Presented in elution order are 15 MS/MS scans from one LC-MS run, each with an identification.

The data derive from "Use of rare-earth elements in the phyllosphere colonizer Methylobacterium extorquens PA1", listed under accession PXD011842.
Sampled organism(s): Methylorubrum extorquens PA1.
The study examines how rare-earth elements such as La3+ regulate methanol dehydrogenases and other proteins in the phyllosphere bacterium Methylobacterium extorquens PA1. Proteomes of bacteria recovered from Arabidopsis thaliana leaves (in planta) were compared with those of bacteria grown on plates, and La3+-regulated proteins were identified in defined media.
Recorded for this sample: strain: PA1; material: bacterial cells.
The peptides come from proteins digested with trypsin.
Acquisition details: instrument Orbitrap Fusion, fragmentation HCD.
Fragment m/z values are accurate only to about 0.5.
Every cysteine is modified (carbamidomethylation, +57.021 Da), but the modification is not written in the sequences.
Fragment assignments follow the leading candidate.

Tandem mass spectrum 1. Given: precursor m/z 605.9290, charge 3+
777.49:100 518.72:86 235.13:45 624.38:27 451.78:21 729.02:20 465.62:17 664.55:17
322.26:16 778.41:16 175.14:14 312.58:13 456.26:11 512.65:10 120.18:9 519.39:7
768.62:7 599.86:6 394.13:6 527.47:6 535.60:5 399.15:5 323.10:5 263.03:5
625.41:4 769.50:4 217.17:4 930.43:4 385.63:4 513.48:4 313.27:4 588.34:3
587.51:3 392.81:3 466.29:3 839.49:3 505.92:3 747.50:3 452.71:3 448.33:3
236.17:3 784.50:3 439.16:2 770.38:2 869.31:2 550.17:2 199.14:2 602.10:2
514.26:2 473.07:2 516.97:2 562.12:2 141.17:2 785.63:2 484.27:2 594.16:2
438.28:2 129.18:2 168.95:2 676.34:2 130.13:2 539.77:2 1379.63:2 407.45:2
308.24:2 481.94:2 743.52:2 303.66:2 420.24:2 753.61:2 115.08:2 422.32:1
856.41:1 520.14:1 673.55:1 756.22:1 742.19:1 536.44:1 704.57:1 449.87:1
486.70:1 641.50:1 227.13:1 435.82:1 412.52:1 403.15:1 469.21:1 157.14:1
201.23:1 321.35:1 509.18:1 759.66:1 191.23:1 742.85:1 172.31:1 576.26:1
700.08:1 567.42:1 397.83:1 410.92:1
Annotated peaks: y1 +R = 175.14 | y3 +SH = 399.15 | y4 +G = 456.26 | y5 +A = 527.47 | y6 +P = 624.38 | y7 +C = 784.50 | y7++ = 392.81 | y10++ +REE = 599.86 | y11++ +E = 664.55 | y12++ +E = 729.02 | y13++ +P = 777.49 | y13+++ = 518.72 | b2 +DF = 263.03 | b8++ = 516.97 | y4-NH3 = 439.16 | y8-H2O++ = 448.33 | a2 = 235.13 | y6++ or y2 = 312.58 | y9-H2O++ or y13-H2O+++ = 512.65 | imm. F = 120.18 | y6 13C = 625.41
Call: DFPEEREECPAGSHR, probability 99%
Elemental formula: C74H110N24O28S
Observed mass: 1814.765 Da

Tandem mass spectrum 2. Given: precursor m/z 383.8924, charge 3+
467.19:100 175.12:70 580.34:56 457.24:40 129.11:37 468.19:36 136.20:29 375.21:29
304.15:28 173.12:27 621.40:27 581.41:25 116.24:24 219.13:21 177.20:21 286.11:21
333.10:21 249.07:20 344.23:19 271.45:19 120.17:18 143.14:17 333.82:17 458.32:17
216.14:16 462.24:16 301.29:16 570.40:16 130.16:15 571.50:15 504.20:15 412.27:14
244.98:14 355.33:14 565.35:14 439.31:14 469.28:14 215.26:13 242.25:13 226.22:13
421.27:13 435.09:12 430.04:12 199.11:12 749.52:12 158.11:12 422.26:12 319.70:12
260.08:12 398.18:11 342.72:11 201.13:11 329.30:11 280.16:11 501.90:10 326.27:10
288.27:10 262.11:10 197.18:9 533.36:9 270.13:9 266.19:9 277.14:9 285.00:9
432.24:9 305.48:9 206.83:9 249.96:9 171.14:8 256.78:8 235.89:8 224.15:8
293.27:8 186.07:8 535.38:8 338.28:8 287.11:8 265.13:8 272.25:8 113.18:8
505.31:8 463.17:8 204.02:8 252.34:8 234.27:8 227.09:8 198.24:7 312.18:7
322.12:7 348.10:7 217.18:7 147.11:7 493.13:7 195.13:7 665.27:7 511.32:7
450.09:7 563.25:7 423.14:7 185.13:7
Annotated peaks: y1 +R = 175.12 | y2 +E = 304.15 | y3 +Y = 467.19 | y3++ = 234.27 | y4 +I = 580.34 | b2 +SK = 216.14 | b3 +Q = 344.23 | b4 +L = 457.24 | b5 +L = 570.40 | y1-NH3 = 158.11 | y4-NH3 = 563.25 | b2-NH3 = 199.11 | y2-H2O or b5++ = 286.11 | b4 13C = 458.32 | y3 13C = 468.19 | y4 13C = 581.41
Call: SKQLLIYER, probability 99%
Elemental formula: C52H88N14O15
Observed mass: 1148.655 Da

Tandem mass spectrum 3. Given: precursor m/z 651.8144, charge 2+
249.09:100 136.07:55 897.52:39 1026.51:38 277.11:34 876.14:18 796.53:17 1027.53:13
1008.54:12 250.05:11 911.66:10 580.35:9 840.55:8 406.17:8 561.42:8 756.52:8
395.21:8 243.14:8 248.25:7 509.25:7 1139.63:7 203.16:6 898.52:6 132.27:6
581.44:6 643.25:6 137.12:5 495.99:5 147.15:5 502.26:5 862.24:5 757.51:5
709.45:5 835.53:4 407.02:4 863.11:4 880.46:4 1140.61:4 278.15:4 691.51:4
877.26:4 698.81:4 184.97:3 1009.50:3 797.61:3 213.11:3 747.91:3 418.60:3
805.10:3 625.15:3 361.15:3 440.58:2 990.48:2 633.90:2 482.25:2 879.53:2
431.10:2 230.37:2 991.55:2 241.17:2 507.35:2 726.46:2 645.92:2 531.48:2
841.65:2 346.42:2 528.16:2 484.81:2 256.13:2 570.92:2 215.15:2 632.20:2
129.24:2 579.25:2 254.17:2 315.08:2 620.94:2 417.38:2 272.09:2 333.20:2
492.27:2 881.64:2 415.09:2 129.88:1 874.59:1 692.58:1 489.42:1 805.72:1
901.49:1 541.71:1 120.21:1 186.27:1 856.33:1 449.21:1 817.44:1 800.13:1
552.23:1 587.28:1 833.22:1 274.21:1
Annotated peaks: y1 +K = 147.15 | y2 +T = 248.25 | y3 +F = 395.21 | y4 +N = 509.25 | y5 +A = 580.35 | y6 +E = 709.45 | y7 +S = 796.53 | y8 +T = 897.52 | y9 +E = 1026.51 | b2 +YL = 277.11 | b3 +E = 406.17 | b4 +T = 507.35 | y6-H2O = 691.51 | y8-H2O = 879.53 | y9-H2O = 1008.54 | y10-H2O++ = 561.42 | a2 = 249.09 | y6-H2O 13C = 692.58 | y7 13C = 797.61 | y8 13C = 898.52 | y9 13C = 1027.53
Call: YLETSEANFTK, probability 99%
Elemental formula: C58H87N13O21
Observed mass: 1301.614 Da

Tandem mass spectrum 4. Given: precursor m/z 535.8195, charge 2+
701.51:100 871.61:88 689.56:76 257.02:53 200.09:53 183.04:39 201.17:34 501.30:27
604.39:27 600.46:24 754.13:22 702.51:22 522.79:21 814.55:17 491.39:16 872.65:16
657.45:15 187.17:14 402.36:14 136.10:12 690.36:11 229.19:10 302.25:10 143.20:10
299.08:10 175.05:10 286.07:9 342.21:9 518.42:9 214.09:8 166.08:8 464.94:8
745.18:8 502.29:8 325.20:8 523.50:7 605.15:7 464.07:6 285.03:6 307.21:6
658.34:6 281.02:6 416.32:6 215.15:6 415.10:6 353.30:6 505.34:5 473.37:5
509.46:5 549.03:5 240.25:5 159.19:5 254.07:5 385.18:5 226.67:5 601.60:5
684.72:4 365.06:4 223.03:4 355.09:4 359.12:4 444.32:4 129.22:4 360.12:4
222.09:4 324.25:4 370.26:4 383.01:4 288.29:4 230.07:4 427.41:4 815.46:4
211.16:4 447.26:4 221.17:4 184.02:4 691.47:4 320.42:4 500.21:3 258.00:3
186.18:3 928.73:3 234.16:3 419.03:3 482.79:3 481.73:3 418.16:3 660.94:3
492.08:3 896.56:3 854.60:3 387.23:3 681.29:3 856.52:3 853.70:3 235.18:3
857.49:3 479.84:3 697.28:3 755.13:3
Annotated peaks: y1 +R = 175.05 | y2 +I = 288.29 | y3 +N = 402.36 | y4 +V = 501.30 | y5 +V = 600.46 | y6 +T = 701.51 | y7 +I = 814.55 | y8 +G = 871.61 | b2 +AQ = 200.09 | b3 +G = 257.02 | b4 +I = 370.26 | b9 = 896.56 | y8-NH3 = 854.60 | y9-H2O++ = 491.39 | b2-NH3 = 183.04 | b4-NH3 = 353.30 | a3 = 229.19 | a4 or y6-H2O++ = 342.21 | y4 13C = 502.29 | y5 13C = 601.60 | y6 13C = 702.51 | y7 13C = 815.46 | y8 13C = 872.65
Call: AQGITVVNIR, probability 99%
Elemental formula: C46H83N15O14
Observed mass: 1069.624 Da

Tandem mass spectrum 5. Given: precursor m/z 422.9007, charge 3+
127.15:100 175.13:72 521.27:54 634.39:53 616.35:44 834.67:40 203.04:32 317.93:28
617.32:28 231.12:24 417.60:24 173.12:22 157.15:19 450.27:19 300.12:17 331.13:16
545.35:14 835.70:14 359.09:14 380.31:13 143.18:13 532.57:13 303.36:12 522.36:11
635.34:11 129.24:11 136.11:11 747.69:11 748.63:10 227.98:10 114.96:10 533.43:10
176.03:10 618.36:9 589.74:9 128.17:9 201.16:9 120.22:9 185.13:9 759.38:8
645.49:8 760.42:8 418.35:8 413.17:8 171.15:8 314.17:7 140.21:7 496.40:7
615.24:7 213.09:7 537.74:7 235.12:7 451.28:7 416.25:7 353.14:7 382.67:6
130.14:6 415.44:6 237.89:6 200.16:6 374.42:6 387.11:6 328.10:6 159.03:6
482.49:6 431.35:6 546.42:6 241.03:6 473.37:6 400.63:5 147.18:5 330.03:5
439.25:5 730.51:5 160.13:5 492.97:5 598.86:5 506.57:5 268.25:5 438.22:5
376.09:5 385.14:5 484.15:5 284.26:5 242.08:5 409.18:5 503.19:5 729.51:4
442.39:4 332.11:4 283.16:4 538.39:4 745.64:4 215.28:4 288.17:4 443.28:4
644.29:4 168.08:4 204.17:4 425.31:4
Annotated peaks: y1 +R = 175.13 | y3 +FK = 450.27 | y4 +A = 521.27 | y5 +L = 634.39 | y5++ = 317.93 | y7 +SL = 834.67 | b2 +AM = 203.04 | y1-H2O = 157.15 | b2-H2O = 185.13 | imm. F = 120.22 | y3 13C = 451.28 | y4 13C = 522.36 | y5 13C = 635.34 | y7 13C = 835.70
Call: AMTESLLAFKR, probability 99%
Elemental formula: C56H95N15O16S
Observed mass: 1265.680 Da

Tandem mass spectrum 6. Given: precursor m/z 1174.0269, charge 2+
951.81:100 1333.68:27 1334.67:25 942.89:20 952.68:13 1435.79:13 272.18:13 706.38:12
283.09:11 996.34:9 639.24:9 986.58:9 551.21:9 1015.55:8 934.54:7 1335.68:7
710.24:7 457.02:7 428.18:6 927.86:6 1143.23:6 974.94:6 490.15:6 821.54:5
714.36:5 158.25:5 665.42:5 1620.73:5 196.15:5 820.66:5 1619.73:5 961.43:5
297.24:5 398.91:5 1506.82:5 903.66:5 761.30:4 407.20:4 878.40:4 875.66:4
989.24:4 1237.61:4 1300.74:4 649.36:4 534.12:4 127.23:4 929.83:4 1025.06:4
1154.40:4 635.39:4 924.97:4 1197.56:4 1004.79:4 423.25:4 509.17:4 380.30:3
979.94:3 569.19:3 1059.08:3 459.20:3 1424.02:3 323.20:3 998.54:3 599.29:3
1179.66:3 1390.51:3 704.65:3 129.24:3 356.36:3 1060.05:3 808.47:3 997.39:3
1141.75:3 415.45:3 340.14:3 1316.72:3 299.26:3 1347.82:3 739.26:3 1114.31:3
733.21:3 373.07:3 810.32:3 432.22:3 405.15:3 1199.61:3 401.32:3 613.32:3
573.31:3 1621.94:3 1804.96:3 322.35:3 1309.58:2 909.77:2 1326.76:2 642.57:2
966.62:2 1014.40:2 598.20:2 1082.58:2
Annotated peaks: y2 +PR = 272.18 | y3 +E = 401.32 | y6 +TFG = 706.38 | y7 +D = 821.54 | y11 = 1179.66 | y13 +PG = 1333.68 | y17 = 1619.73 | y19 +GQ = 1804.96 | y20++ +P = 951.81 | b12 = 1014.40 | b16 = 1326.76 | y13-NH3 = 1316.72 | b4-H2O = 299.26 | b5-H2O = 428.18 | b8-H2O = 710.24 | b12-H2O = 996.34 | b16-NH3 = 1309.58 | a12 = 986.58 | a15 = 1197.56 | y20-H2O++ or y20-NH3++ = 942.89 | y13 13C = 1334.67 | y17 13C = 1620.73
Call: SDGGEPGQGGATPGGTLSDTFGEPR, probability 90%
Elemental formula: C96H147N29O40
Observed mass: 2346.039 Da

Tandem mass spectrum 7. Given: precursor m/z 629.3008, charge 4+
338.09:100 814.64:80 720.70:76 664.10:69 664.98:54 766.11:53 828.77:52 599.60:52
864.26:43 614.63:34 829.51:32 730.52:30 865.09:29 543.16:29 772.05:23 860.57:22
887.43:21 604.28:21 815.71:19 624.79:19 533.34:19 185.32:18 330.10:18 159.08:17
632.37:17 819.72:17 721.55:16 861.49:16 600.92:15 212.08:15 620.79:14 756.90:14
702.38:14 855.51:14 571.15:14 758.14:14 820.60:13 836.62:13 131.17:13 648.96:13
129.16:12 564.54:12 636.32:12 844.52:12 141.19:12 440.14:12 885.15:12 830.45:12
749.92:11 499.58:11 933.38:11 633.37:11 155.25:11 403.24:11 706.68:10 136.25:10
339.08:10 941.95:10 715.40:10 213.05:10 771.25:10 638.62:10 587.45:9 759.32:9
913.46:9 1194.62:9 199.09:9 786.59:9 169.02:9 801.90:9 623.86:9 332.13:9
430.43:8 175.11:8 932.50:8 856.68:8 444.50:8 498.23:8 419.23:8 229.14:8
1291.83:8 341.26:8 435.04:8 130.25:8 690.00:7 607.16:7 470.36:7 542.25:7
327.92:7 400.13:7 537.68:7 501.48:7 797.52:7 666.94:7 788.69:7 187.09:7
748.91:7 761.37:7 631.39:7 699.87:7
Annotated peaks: y1 +R = 175.11 | y2 +Y = 338.09 | y10++ = 599.60 | y11++ +V = 648.96 | y12++ +Y = 730.52 | y13++ +A = 766.11 | y14++ +P = 814.64 | y17++ +PGT = 941.95 | b3 +DRF = 419.23 | b4 +N = 533.34 | b5 +V = 632.37 | b7 +PG = 786.59 | b8 +T = 887.43 | b8++ = 444.50 | b11-H2O++ = 600.92 | b16-H2O++ = 829.51 | imm. Y = 136.25
Call: DRFNVPGTPAYVPGGFRDDDYR, probability 99%
Elemental formula: C112H160N32O35
Observed mass: 2513.174 Da

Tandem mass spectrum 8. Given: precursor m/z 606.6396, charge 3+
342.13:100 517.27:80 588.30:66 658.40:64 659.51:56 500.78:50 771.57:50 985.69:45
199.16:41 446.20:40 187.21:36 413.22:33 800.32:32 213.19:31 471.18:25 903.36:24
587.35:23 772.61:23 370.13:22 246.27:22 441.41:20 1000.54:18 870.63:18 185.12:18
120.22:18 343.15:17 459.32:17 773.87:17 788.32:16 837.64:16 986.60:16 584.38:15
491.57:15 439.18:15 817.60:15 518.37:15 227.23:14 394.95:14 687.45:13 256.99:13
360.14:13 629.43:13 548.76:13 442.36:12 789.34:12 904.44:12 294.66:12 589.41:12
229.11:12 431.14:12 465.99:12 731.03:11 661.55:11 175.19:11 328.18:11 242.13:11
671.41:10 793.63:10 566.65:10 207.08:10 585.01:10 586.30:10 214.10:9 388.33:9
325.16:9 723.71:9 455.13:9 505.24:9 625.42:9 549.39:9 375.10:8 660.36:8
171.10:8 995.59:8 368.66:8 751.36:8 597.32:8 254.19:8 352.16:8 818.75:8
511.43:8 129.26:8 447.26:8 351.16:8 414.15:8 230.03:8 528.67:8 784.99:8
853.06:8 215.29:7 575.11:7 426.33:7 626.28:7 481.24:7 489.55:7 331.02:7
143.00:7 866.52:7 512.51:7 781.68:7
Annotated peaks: y1 +R = 175.19 | y2 +A = 246.27 | y3 +E = 375.10 | y4 +A = 446.20 | y5 +A = 517.27 | y6 +A = 588.30 | y8 +EA = 788.32 | y8++ = 394.95 | y9 +D = 903.36 | y10 +P = 1000.54 | y10++ = 500.78 | b4 = 471.18 | b5 +I = 584.38 | b6 +S = 671.41 | y2-NH3 = 229.11 | b3-H2O = 325.16 | a2 = 187.21 | imm. F = 120.22 | y4 13C = 447.26 | y5 13C = 518.37 | y6 13C = 589.41 | y9 13C = 904.44
Call: TIQQISFPDEAAAAEAR, probability 99%
Elemental formula: C78H124N22O28
Observed mass: 1816.897 Da

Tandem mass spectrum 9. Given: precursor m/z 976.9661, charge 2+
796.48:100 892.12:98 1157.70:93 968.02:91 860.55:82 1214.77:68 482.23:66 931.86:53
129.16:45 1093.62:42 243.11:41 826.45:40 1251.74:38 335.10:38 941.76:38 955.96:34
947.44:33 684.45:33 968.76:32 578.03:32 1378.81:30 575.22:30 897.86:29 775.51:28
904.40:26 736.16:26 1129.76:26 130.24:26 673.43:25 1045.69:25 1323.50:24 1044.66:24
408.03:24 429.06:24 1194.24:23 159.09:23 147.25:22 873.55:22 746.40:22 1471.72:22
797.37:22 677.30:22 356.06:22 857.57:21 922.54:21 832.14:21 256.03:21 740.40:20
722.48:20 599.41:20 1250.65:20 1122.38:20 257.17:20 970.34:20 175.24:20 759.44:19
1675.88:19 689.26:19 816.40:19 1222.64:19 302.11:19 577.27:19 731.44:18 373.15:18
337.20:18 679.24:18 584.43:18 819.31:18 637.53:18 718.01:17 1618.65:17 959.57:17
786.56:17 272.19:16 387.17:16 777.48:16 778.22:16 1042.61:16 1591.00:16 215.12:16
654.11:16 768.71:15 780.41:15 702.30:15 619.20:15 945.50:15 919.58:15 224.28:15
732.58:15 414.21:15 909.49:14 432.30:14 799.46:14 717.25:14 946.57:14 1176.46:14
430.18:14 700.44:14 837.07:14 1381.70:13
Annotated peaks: y1 +K = 147.25 | y3 +GM = 335.10 | y4 +F = 482.23 | y7 +GPC = 796.48 | y8 +L = 909.49 | y10 +PS = 1093.62 | y11 +E = 1222.64 | y12 +R = 1378.81 | y14++ +CL = 826.45 | y15++ +M = 892.12 | y16++ +V = 941.76 | b5 = 575.22 | b6 +R = 731.44 | b7 +E = 860.55 | b9 +PS = 1044.66 | b10 +L = 1157.70 | b11 +G = 1214.77 | b13 +PC = 1471.72 | b15 +FG = 1675.88 | y1-H2O = 129.16 | prec-H2O++ = 968.02 | y7 13C = 797.37
Call: AVMCLREPSLGPCFGMK, probability 99%
Elemental formula: C83H137N23O23S4
Observed mass: 1951.918 Da

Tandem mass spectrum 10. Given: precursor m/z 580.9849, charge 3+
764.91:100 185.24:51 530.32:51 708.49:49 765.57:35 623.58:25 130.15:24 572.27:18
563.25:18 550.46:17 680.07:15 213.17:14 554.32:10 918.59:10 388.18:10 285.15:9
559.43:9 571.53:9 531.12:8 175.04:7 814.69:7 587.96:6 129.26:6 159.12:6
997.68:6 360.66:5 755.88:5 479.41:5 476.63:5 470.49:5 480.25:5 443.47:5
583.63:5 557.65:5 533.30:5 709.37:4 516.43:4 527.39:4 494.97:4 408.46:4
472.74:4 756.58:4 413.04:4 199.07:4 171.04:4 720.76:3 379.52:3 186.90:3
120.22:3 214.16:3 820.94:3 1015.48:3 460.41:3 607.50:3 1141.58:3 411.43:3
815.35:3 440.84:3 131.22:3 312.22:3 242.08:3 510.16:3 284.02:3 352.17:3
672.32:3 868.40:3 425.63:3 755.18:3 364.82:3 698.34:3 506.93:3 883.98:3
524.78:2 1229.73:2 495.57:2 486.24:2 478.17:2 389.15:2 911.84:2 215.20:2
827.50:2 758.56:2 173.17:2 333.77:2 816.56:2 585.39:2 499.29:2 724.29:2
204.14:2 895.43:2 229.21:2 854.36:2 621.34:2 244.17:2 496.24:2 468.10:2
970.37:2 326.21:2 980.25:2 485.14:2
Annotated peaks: y1 +R = 175.04 | y3 +GR = 388.18 | y9++ = 530.32 | y11++ +AD = 623.58 | y12++ +I = 680.07 | y13++ +G = 708.49 | y14++ +L = 764.91 | b2 +LV = 213.17 | b3 +L = 326.21 | b5 +GI = 496.24 | a2 = 185.24 | imm. W = 159.12 | y3 13C = 389.15
Call: LVLGIADGWLEADGRR, probability 99%
Elemental formula: C77H125N23O23
Observed mass: 1739.933 Da

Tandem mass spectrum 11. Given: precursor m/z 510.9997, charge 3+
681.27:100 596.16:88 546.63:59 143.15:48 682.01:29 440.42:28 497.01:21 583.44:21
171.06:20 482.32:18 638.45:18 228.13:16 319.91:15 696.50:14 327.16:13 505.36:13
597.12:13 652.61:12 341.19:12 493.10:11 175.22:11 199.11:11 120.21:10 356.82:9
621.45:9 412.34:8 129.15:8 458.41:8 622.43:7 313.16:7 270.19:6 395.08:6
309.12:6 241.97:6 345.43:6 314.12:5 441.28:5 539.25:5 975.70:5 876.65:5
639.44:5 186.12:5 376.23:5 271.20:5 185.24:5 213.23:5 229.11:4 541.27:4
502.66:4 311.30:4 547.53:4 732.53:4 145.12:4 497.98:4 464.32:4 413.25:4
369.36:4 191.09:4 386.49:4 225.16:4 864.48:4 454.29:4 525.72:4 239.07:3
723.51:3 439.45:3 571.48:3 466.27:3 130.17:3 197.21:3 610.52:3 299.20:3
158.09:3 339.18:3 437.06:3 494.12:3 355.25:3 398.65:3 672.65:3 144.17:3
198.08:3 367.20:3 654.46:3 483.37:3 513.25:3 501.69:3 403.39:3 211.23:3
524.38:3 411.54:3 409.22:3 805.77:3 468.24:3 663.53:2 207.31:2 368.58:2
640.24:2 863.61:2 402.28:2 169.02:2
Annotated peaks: y1 +R = 175.22 | y5 = 638.45 | y5++ = 319.91 | y9++ = 497.01 | y10++ +V = 546.63 | y11++ +V = 596.16 | y13++ +GL = 681.27 | b2 +GL = 171.06 | b3 +G = 228.13 | b4 +L = 341.19 | b7++ +VVL = 327.16 | y5-NH3 = 621.45 | a2 = 143.15 | b5 or y8++ = 440.42 | y12++ or b7 = 652.61 | prec-H2O+++ = 505.36 | y5 13C = 639.44
Call: GLGLVVLGAIPPLRR, probability 99%
Elemental formula: C71H127N21O16
Observed mass: 1529.977 Da

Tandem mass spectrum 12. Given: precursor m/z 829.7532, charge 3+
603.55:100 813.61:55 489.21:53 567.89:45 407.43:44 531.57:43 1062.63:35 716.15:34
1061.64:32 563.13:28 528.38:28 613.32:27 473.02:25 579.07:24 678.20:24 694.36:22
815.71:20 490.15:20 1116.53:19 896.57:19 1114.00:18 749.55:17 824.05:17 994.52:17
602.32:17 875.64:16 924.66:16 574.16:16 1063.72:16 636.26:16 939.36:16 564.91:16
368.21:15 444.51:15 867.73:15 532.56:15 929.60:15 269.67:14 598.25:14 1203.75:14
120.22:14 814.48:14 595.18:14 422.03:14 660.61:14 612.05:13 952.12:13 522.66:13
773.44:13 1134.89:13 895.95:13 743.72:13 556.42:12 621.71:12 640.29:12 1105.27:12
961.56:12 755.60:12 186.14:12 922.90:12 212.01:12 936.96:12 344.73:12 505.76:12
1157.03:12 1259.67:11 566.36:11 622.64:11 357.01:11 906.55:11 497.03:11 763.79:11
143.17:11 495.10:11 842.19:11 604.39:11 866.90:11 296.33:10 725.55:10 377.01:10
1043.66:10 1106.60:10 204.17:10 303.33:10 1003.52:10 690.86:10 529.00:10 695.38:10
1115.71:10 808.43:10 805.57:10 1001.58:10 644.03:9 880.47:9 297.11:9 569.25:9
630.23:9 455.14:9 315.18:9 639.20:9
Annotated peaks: y5 = 489.21 | y6 +L = 602.32 | y9 +PGG = 813.61 | y9++ = 407.43 | y11 +GM = 1001.58 | b6 = 569.25 | b7 +A = 640.29 | b11++ = 528.38 | b13 +FG = 1259.67 | b13++ = 630.23 | a2 = 186.14 | y20++ or b10 = 924.66 | prec-H2O+++ = 824.05 | imm. F = 120.22 | y5 13C = 490.15 | y9 13C = 814.48
Call: RGGIGQALGNMFGLGGGMPGGLPGGMK, probability 99%
Elemental formula: C106H175N33O30S3
Observed mass: 2486.238 Da

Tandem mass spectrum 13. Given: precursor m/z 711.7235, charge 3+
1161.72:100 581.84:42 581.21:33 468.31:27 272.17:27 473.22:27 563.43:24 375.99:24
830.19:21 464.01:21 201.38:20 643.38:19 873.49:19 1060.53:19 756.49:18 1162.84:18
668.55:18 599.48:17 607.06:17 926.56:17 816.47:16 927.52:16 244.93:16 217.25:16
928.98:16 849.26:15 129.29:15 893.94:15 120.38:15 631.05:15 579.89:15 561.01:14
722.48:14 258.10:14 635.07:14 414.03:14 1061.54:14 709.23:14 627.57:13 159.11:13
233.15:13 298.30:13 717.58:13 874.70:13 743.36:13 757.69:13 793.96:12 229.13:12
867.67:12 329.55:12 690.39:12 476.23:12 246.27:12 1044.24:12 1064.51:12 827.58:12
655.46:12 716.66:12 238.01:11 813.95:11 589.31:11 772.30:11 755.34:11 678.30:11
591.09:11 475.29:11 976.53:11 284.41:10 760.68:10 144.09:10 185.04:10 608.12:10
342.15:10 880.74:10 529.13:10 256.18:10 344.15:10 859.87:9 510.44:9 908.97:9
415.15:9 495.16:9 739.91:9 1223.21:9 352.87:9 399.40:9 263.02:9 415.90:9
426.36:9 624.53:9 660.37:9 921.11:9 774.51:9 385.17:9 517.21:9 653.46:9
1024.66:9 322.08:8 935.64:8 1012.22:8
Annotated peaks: y2 +PR = 272.17 | y3 +L = 385.17 | y6 +SHL = 722.48 | y9 +AAA = 935.64 | y10 +E = 1064.51 | y11 +P = 1161.72 | y11++ = 581.21 | y12++ +V = 631.05 | y14++ +GV = 709.23 | y16++ +EL = 830.19 | b2 +MP = 229.13 | b4 +FV = 475.29 | b7 +ELG = 774.51 | b8 +V = 873.49 | y11 13C = 1162.84
Call: MPFVELGVVPEAAASHLLPR, probability 99%
Elemental formula: C98H157N25O26S
Observed mass: 2132.149 Da

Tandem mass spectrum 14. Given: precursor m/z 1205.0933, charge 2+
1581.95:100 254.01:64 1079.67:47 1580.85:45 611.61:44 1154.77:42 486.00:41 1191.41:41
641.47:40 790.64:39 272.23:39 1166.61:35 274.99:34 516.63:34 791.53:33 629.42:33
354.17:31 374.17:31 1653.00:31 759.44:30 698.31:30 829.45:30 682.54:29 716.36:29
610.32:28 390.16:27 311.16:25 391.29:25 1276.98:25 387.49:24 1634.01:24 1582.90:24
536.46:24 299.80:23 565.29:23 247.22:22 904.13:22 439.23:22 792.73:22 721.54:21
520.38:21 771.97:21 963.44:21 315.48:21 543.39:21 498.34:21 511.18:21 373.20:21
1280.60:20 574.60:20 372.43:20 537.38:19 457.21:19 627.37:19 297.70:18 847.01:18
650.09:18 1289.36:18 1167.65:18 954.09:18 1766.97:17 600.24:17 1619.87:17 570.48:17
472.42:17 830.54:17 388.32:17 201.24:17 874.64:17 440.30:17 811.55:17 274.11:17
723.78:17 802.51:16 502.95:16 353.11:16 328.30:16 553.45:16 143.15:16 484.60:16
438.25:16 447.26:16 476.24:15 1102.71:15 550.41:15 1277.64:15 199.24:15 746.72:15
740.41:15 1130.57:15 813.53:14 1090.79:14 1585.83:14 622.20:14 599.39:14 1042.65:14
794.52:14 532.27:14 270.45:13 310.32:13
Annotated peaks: y3 +NEK = 390.16 | y7 = 790.64 | y10 +SAM = 1079.67 | y11 +S = 1166.61 | y15 = 1580.85 | b3 +GIT = 272.23 | b8 = 829.45 | b11 +PGF = 1130.57 | b16 = 1619.87 | y3-NH3 = 373.20 | b6-H2O = 627.37 | b7-H2O = 740.41 | b8-H2O = 811.55 | a2 = 143.15 | b8 13C = 830.54 | y11 13C = 1167.65
Call: GITVNCIAPGFISSAMTDALNEK, probability 90%
Elemental formula: C103H169N27O35S2
Observed mass: 2408.172 Da

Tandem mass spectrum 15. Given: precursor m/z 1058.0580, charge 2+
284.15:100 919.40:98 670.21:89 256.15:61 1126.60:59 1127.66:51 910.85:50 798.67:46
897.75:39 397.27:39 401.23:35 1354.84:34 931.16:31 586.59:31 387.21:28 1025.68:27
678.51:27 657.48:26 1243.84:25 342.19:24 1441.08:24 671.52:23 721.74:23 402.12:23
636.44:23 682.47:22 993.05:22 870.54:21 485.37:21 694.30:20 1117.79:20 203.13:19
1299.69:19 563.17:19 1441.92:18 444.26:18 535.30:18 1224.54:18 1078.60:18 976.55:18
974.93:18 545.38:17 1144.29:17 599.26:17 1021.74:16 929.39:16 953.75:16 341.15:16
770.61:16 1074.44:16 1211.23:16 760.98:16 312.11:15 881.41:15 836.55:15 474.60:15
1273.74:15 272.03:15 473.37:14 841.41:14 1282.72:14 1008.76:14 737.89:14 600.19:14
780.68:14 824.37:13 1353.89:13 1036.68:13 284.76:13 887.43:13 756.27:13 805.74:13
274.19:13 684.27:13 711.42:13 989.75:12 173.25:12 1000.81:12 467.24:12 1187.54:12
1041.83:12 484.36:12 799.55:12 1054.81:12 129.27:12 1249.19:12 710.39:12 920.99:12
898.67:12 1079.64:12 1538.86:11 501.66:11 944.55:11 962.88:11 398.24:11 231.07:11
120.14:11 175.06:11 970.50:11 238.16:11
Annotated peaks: y1 +R = 175.06 | y3 +IL = 401.23 | y6 +GPD = 670.21 | y7 +Q = 798.67 | y8 +V = 897.75 | y9 +Q = 1025.68 | y10 +T = 1126.60 | y12 +NL = 1353.89 | y15++ +WIS = 870.54 | y16++ +P = 919.40 | b8 = 989.75 | b5-H2O = 657.48 | b11-H2O = 1299.69 | y7 13C = 799.55 | y8 13C = 898.67 | y10 13C = 1127.66
Call: FMPWISNLTQVQGPDILR, probability 99%
Elemental formula: C97H151N25O26S
Observed mass: 2114.101 Da